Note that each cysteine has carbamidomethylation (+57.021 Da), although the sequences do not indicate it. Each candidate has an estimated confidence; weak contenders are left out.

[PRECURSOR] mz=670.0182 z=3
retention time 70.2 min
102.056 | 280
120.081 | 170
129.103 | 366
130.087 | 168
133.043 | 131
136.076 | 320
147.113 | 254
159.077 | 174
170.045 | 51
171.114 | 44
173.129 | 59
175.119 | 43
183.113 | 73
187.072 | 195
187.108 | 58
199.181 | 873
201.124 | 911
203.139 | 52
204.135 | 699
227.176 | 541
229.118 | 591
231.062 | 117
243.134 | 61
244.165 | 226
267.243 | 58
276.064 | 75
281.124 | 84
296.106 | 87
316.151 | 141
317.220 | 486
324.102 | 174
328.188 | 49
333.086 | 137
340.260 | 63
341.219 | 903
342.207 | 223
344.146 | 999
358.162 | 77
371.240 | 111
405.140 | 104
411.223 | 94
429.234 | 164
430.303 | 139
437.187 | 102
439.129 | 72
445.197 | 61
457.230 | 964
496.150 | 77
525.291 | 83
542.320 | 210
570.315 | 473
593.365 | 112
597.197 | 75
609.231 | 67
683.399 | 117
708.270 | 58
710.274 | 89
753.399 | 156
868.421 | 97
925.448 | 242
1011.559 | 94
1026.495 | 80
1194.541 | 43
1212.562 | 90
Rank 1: IIDDILIGETGDCYILGK (0.99)
Mods: only the fixed ones
Calculated mass: 2007.0234 Da
Mass error: +4.6 ppm
Backbone bonds with an ion: 15 of 17
Neutral mass: 2007.033 Da
Annotated peaks:
internal IDD	344.146
b4	457.230
internal ID-CO	201.124
a2	199.181
y2	204.135
internal ID	229.118
b2	227.176
y3	317.220
b5	570.315
y1-H2O	129.103
imm(Y)	136.076
imm(E)	102.056
y1	147.113
y8	925.448
b3	342.207
a5	542.320
internal GE	187.072
internal CY	324.102
internal TG	159.077
y1-NH3	130.087
a4	429.234
y6	753.399
y4	430.303
internal GDC	333.086
imm(C(cam))	133.043
b6	683.399
internal DD	231.062
y5	593.365
internal CYI	437.187
y7	868.421
y11	1212.562
internal CY-CO	296.106
y9	1026.495
internal GDCY	496.150
internal DC	276.064
internal DCY	439.129
internal ILI	340.260
y2-NH3	187.108
internal IG	171.114
y11-H2O	1194.541

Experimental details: The sample: material: cell pellet. The digesting enzyme was trypsin. The instrument was Q Exactive.